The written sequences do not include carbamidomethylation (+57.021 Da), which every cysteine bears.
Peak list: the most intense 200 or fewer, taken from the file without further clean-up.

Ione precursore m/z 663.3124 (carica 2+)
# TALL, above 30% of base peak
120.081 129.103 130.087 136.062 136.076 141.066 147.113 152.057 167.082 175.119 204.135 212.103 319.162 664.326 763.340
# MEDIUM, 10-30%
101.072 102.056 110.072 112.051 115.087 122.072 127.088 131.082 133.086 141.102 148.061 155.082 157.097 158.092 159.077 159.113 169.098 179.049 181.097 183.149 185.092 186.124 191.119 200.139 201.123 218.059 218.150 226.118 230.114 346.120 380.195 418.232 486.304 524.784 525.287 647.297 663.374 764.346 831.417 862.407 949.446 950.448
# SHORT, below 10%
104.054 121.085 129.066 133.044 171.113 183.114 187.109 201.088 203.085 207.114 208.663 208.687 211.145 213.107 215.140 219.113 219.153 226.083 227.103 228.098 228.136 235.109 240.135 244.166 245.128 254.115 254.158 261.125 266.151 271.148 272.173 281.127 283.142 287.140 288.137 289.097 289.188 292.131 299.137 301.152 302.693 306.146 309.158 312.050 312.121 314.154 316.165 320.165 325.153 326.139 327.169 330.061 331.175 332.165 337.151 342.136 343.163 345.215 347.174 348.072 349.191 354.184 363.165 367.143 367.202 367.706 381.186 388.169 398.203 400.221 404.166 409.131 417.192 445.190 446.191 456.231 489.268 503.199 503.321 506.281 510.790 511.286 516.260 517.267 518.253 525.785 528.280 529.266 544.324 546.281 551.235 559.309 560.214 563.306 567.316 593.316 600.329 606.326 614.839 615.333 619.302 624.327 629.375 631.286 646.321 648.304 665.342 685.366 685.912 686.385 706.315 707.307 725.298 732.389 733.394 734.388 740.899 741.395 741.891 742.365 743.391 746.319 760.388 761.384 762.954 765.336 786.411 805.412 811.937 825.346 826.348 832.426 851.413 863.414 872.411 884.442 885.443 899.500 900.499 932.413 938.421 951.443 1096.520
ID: GTAFSVGCQVDGK
Assignment confidence: 99%
Next best: n/a
PTMs: only the fixed ones | Share of listed intensity explained: 40% | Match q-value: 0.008 | Protein match: Large ribosomal subunit protein uL11 (rpl-12, Q9C285) | Neutral mass: 1324.610 Da | Order not shown by the fragments: G1-T2
Peak labels: 101.072 (immonium Q), 120.081 (immonium F), 121.085 (immonium F+i), 129.103 (y1-H2O), 130.087 (y1-NH3), 131.082 (a2), 133.044 (immonium C(cam)), 141.066 (b2-H2O), 147.113 (y1), 159.077 (b2), 186.124 (y2-H2O), 187.109 (y2-NH3), 204.135 (y2), 212.103 (b3-H2O), 213.107 (b3-H2O+i), 230.114 (b3), 288.137 (internal-AFS-H2O), 301.152 (y3-H2O), 306.146 (internal-AFS), 319.162 (y3), 320.165 (y3+i), 343.163 (internal-QVD), 346.120 (internal-GCQ), 388.169 (internal-CQV), 400.221 (y4-H2O), 418.232 (y4), 445.190 (internal-VGCQ), 446.191 (internal-VGCQ+i), 528.280 (y5-H2O), 529.266 (y5-NH3), 546.281 (y5), 706.315 (y6), 746.319 (y7-NH3), 763.340 (y7), 764.346 (y7+i), 862.407 (y8), 863.414 (y8+i), 932.413 (y9-NH3), 949.446 (y9), 950.448 (y9+i), 951.443 (y9+2i), 1096.520 (y10)

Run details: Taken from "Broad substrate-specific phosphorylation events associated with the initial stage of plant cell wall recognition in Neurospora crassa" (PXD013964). The sample originates from Neurospora crassa. Proteolytic enzyme: trypsin. Acquired on Q Exactive.